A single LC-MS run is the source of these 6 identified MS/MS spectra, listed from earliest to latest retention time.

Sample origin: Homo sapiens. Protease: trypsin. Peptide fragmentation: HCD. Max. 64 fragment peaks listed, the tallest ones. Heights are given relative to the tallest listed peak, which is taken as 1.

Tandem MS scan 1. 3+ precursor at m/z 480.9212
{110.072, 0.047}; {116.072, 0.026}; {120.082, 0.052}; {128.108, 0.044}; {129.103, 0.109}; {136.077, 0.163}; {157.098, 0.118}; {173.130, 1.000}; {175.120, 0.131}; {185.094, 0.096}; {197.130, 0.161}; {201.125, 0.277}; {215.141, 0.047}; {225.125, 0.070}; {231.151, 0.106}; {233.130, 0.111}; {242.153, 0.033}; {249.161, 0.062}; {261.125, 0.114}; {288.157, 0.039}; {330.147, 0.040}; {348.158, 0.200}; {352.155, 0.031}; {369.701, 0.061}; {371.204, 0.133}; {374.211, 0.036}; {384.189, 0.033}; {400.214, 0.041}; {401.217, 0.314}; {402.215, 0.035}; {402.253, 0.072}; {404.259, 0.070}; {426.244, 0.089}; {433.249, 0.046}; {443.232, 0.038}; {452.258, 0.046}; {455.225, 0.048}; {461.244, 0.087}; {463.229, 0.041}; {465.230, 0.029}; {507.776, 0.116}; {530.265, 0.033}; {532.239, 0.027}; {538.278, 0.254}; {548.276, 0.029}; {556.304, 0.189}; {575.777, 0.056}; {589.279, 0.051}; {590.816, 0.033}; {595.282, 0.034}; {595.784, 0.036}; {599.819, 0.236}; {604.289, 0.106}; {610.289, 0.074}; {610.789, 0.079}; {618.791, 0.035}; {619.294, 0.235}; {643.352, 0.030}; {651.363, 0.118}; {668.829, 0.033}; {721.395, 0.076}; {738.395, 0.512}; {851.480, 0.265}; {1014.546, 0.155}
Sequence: [+42.0106]-TVSPYISIHPER
Est. probability: 0.99
Other contenders: none found
Modifications: acetylation on the N-terminus; Chemical formula: C65H101N17O20; From protein: Integrin beta-8 (ITGB8, P26012); Stretches of unproven order: T1-V2, P10-E11
Peak identities: 110.07 imm H; 116.07 a1; 136.08 imm Y; 157.10 int. SP-CO; 173.13 int. IS-CO; 175.12 y1; 185.09 int. SP; 201.13 int. IS; 215.14 a2; 225.13 b2-H2O; 233.13 int. PY-CO; 261.13 int. PY; 330.15 int. SPY-H2O; 348.16 int. SPY; 369.70 y6^2; 371.20 y9^3; 374.21 int. PYI; 384.19 y3-NH3; 400.21 y10^3; 401.22 y3; 426.24 y7^2; 461.24 int. SPYI; 507.78 y8^2; 538.28 y4; 556.30 y9^2; 590.82 y10-H2O^2; 599.82 y10^2; 651.36 y5; 738.40 y6; 851.48 y7; 1014.55 y8

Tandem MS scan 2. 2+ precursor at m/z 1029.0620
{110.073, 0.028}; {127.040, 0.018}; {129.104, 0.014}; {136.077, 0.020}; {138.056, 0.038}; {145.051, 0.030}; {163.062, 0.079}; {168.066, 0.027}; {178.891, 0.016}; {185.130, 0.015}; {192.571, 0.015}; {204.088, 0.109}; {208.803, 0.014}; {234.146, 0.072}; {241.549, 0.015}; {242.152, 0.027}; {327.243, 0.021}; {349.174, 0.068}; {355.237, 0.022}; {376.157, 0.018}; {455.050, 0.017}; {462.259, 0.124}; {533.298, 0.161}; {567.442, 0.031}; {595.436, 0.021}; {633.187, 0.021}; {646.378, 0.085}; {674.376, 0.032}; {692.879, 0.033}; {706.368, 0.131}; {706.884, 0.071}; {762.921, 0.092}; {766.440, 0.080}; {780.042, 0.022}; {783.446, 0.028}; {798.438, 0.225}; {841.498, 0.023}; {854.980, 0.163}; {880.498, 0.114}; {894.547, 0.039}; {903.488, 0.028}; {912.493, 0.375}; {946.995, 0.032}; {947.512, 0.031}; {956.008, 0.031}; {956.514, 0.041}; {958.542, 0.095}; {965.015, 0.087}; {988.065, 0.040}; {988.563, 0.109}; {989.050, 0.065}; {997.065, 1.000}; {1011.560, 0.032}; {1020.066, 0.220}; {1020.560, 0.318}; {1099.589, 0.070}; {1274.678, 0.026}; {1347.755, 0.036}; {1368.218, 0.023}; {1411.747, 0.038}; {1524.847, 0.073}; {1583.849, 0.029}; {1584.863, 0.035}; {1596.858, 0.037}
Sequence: RLLLVM[+15.9949]TDQTSHLALDSK
Est. probability: 0.99
Other contenders: none found
Modifications: oxidation on M6; Chemical formula: C88H153N25O29S; From protein: Integrin beta-8 (ITGB8, P26012); Stretches of unproven order: R1-V5, M6-D8, Q9-S11
Peak identities: 110.07 imm H; 129.10 y1-H2O; 185.13 int. LA; 234.15 y2; 349.17 y3; 462.26 y4; 533.30 y5; 567.44 a5; 595.44 b5; 646.38 y6; 706.37 b12^2; 762.92 b13^2; 783.45 y7; 798.44 b14^2; 854.98 b15^2; 894.55 b8-CH4SO; 903.49 b16-H2O^2; 912.49 b16^2; 947.00 b17-H2O^2; 947.51 b17-NH3^2; 956.01 b17^2; 956.51 b17^2 iso1; 958.54 b8; 997.07 prec-CH4SO^2; 1020.07 prec-H2O^2; 1020.56 prec-NH3^2; 1099.59 y10; 1274.68 b11; 1347.76 b12-CH4SO; 1411.75 b12; 1524.85 b13

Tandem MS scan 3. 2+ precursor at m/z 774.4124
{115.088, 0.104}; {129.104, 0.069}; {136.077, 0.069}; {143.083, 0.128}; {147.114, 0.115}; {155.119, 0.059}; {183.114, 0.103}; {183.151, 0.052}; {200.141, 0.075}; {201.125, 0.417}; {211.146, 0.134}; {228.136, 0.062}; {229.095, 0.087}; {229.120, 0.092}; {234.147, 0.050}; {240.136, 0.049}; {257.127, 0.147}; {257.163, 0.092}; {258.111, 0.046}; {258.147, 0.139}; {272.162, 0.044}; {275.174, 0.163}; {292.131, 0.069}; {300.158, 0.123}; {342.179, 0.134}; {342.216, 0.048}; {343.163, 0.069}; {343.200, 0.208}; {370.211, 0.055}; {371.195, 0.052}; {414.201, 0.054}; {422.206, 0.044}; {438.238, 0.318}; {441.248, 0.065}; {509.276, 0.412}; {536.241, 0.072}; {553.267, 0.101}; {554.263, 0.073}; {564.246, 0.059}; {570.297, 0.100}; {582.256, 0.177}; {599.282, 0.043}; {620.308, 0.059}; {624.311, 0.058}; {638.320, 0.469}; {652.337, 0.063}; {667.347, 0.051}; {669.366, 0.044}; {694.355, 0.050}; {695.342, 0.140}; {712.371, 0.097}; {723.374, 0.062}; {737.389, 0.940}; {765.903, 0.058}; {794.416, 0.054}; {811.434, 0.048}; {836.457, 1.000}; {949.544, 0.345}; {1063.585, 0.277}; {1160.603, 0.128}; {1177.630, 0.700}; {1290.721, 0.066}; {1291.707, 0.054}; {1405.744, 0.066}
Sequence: AAN[+0.9840]LNNLVVEAYQK
Est. probability: 0.99
Other contenders: none found
Modifications: deamidation on N3; Chemical formula: C68H110N18O23; From protein: Integrin beta-8 (ITGB8, P26012); Stretches of unproven order: none
Peak identities: 115.09 a2; 129.10 y1-H2O; 136.08 imm Y; 143.08 b2; 147.11 y1; 200.14 int. LN-CO; 201.13 int. N[+0.9840]L-CO; 228.14 int. LN; 229.10 int. NN; 229.12 int. N[+0.9840]L; 257.16 y2-H2O; 258.11 b3; 258.15 y2-NH3; 275.17 y2; 292.13 int. YQ; 300.16 int. AN[+0.9840]L; 342.18 int. LNN; 343.16 int. N[+0.9840]LN; 343.20 a4; 371.20 b4; 414.20 int. AN[+0.9840]LN; 438.24 y3; 441.25 int. NNLV; 509.28 y4; 582.26 b6-NH3; 599.28 b6; 620.31 y5-H2O; 638.32 y5; 694.36 b7-H2O; 695.34 b7-NH3; 712.37 b7; 737.39 y6; 765.90 prec-NH3^2; 794.42 b8-NH3; 811.43 b8; 836.46 y7; 949.54 y8; 1063.59 y9; 1160.60 y10-NH3; 1177.63 y10; 1290.72 y11; 1405.74 y12

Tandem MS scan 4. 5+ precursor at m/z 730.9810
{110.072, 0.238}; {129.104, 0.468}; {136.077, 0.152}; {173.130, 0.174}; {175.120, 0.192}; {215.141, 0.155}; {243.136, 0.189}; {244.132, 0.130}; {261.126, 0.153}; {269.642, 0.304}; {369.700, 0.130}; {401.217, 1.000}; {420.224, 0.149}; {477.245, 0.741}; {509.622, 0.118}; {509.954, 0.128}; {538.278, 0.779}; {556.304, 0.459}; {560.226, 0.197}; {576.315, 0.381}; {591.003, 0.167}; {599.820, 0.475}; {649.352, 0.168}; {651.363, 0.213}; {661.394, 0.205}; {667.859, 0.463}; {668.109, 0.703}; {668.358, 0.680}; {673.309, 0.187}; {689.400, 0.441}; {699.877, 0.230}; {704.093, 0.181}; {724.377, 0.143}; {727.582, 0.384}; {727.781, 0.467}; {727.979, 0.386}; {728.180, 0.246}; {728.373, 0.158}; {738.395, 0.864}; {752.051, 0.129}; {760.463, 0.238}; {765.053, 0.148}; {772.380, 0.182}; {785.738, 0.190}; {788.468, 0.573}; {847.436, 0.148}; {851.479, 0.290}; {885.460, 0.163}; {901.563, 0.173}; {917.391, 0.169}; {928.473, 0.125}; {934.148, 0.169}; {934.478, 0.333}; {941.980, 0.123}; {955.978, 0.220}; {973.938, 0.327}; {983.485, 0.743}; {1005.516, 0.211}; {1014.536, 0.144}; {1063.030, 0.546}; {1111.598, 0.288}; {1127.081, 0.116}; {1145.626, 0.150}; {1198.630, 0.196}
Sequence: KMAFFSRDFRLGFGSYVDKTVSPYISIHPER
Est. probability: 0.99
Other contenders: none found
Modifications: none; Chemical formula: C169H252N44O45S; From protein: Integrin beta-8 (ITGB8, P26012); Stretches of unproven order: K1-D8, F9-Y16, P29-E30
Peak identities: 110.07 imm H; 136.08 imm Y; 175.12 y1; 244.13 int. DK; 261.13 y4-NH3^2; 269.64 y4^2; 369.70 y6^2; 401.22 y3; 477.25 int. IHPE; 509.62 y13^3; 509.95 y13^3 iso1; 538.28 y4; 556.30 y9^2; 599.82 y10^2; 649.35 y11^2; 651.36 y5; 699.88 y12^2; 727.58 prec-NH3^5; 727.78 prec-NH3^5 iso1; 727.98 prec-NH3^5 iso2; 728.18 prec-NH3^5 iso3; 738.40 y6; 847.44 b22^3; 851.48 y7; 934.15 b24^3; 934.48 b24^3 iso1; 955.98 b16^2; 983.49 b8; 1005.52 b17^2; 1014.54 y8; 1063.03 b18^2; 1111.60 y9; 1127.08 b19^2; 1198.63 y10

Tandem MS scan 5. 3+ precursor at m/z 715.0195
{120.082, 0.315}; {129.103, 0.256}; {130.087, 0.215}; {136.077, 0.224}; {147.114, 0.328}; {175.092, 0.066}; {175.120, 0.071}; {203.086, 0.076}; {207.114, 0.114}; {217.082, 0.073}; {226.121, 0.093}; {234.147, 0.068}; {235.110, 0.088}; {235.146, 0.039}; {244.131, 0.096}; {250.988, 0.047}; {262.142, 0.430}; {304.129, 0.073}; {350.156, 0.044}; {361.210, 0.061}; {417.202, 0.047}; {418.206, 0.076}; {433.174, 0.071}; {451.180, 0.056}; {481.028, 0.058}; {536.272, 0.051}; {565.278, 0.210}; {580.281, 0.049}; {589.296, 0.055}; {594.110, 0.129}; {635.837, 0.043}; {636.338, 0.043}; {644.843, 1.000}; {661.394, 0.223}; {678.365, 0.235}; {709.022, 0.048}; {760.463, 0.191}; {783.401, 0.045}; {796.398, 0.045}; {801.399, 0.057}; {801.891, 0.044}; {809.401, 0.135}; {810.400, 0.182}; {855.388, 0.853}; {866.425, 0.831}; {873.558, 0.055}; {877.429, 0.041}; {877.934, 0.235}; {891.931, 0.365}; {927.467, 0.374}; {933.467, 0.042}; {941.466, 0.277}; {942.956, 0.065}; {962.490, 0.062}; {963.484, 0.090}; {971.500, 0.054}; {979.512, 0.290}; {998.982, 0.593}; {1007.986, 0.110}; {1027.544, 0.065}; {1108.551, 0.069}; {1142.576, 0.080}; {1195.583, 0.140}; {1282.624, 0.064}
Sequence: MAFFSRDFRLGFGSYVDK
Est. probability: 0.90
Other contenders: none found
Modifications: none; Chemical formula: C100H143N25O26S; From protein: Integrin beta-8 (ITGB8, P26012); Stretches of unproven order: M1-A2, F4-D7, F8-S14
Peak identities: 120.08 imm F; 129.10 y1-H2O; 130.09 y1-NH3; 136.08 imm Y; 147.11 y1; 175.09 a2; 203.09 b2; 207.11 int. FS-CO; 235.11 int. FS; 244.13 y2-H2O; 262.14 y2; 350.16 b3; 361.21 y3; 635.84 y11-H2O^2; 636.34 y11-H2O^2 iso1; 644.84 y11^2; 709.02 prec-H2O^3; 801.40 b14-H2O^2; 801.89 b14-NH3^2; 810.40 b14^2; 855.39 b7; 891.93 b15^2; 941.47 b16^2; 998.98 b17^2

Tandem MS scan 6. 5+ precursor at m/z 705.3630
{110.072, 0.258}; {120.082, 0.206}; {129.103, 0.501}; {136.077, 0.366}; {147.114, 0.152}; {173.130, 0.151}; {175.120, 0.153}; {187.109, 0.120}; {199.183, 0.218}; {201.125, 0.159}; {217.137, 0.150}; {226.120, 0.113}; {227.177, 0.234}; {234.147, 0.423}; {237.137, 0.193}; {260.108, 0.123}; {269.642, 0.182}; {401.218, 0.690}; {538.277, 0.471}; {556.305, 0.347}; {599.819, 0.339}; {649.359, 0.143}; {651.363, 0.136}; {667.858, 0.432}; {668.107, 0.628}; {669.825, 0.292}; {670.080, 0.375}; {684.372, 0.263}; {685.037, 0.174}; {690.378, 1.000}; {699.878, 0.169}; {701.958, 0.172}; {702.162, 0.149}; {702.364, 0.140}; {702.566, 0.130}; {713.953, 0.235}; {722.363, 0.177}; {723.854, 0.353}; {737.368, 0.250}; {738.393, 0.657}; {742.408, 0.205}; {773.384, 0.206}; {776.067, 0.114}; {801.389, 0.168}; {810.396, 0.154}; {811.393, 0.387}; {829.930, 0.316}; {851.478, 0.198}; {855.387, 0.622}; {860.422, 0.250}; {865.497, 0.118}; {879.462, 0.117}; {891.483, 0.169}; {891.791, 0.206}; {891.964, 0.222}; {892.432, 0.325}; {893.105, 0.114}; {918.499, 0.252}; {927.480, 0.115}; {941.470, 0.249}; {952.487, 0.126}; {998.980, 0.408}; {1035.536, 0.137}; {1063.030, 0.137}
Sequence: MAFFSRDFRLGFGSYVDKTVSPYISIHPER
Est. probability: 0.90
Other contenders: none found
Modifications: none; Chemical formula: C163H240N42O44S; From protein: Integrin beta-8 (ITGB8, P26012); Stretches of unproven order: M1-D7, F8-S14, Y15-V16, P22-Y23, P28-E29
Peak identities: 110.07 imm H; 120.08 imm F; 136.08 imm Y; 175.12 y1; 269.64 y4^2; 401.22 y3; 538.28 y4; 556.31 y9^2; 599.82 y10^2; 649.36 y11^2; 651.36 y5; 699.88 y12^2; 701.96 prec-NH3^5; 702.16 prec-NH3^5 iso1; 702.36 prec-NH3^5 iso2; 702.57 prec-NH3^5 iso3; 738.39 y6; 801.39 b14-H2O^2; 810.40 b14^2; 851.48 y7; 855.39 b7; 941.47 b16^2; 998.98 b17^2; 1063.03 b18^2